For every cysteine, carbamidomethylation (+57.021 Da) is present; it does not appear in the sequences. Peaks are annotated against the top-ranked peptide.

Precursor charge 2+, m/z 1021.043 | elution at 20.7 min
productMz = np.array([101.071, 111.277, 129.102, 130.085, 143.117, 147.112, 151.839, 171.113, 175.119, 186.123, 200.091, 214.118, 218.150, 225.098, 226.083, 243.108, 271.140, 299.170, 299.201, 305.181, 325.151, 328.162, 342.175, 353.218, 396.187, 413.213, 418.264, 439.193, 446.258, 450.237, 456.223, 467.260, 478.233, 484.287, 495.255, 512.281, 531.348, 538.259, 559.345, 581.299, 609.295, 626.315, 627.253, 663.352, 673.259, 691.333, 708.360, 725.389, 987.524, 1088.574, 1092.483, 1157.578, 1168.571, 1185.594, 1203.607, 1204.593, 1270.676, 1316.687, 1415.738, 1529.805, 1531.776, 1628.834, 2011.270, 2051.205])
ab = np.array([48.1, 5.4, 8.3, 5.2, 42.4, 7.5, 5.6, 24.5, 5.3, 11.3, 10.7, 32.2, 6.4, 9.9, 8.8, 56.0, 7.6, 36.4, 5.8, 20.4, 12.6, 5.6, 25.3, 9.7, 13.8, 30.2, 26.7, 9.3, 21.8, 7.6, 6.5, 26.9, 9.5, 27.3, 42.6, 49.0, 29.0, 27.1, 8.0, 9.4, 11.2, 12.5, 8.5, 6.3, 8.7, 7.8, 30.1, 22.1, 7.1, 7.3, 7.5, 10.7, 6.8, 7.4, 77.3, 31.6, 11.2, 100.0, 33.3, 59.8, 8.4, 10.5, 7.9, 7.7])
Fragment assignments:
* 147.11 = y1+ +K
* 218.15 = y2+ +A
* 305.18 = y3+ +S
* 418.26 = y4+ +L
* 531.35 = y5+ +L
* 1088.57 = y10+
* 1203.61 = y11+ +S(+27.99)
* 1316.69 = y12+ +L
* 1529.81 = y14+ +NV
* 171.11 = b2+ +GI
* 299.17 = b3+ +Q
* 413.21 = b4+ +N
* 512.28 = b5+ +V
* 626.32 = b6+ +N
* 725.39 = b7+ +V
* 129.10 = y1-H2O+
* 130.09 = y1-NH3+
* 1185.59 = y11-H2O+
* 396.19 = b4-NH3+
* 495.26 = b5-NH3+
* 609.30 = b6-NH3+
* 708.36 = b7-NH3+
* 143.12 = a2+
* 484.29 = a5+
* 186.12 = internal NV-CO
* 214.12 = internal NV
* 243.11 = internal QN
* 328.16 = internal NVN
* 342.18 = internal QNV
* 101.07 = Imm-Q
Top candidate: GIQNVNVLS(+27.99)EDEALLLSAK
Conf.: strong, 85%
Alternatives: something unlisted, very weak, 15%
Calculated mass: 2040.0739 Da
Intensity explained: 70%
Cleavages seen: 13 of 18
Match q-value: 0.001
Taxon: Dictyostelium discoideum
Neutral mass: 2040.071 Da
Order not shown by the fragments: G1-I2, E10-L14

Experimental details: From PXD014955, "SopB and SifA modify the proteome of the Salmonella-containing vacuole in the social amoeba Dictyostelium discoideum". The study covers Dictyostelium discoideum and Salmonella enterica subsp. enterica serovar Typhimurium str. 14028S. The sample: fraction: gel slice 3. Protease used: trypsin. Instrument: Q Exactive, HCD.